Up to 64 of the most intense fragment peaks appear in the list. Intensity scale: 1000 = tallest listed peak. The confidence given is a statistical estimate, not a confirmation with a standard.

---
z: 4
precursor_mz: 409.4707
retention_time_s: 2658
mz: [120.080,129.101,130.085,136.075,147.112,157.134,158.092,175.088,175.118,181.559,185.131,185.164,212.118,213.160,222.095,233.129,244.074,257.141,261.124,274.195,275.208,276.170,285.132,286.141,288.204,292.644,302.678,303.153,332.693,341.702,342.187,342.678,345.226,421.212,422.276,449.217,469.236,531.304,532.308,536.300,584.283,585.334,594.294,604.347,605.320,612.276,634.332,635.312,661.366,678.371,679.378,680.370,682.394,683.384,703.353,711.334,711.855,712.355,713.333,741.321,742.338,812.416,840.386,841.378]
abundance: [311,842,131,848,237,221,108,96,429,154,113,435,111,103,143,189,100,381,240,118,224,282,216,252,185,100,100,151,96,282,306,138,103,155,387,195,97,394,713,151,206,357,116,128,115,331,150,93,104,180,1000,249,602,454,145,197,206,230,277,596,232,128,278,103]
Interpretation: IVYREYEPYFKK
Confidence: 0.99
Modifications: none | Chemical formula: C80H115N17O20 | Matched intensity: 37% | Cleavages seen: 7 of 11 | Source protein: Coagulation factor V (F5, P12259) | Protein's organism: Homo sapiens | Measured neutral mass: 1633.854 Da | Stretches of unproven order: I1-V2, Y3-E5, Y6-E7
Peak labels: 120.080 immonium F; 129.101 y1-H2O; 130.085 y1-NH3; 136.075 immonium Y; 147.112 y1; 185.164 a2; 213.160 b2; 275.208 y2; 341.702 y5 2+; 422.276 y3; 449.217 internal YRE; 585.334 y4; 612.276 internal YREY; 661.366 b5; 682.394 y5; 703.353 y10-NH3 2+; 711.855 y10 2+; 712.355 y10 2+ iso1

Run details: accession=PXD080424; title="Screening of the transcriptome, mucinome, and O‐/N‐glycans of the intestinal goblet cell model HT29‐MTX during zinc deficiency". Derived from Homo sapiens. Protease for the digest: trypsin. Precursors were fragmented using HCD; instrument: Orbitrap Eclipse.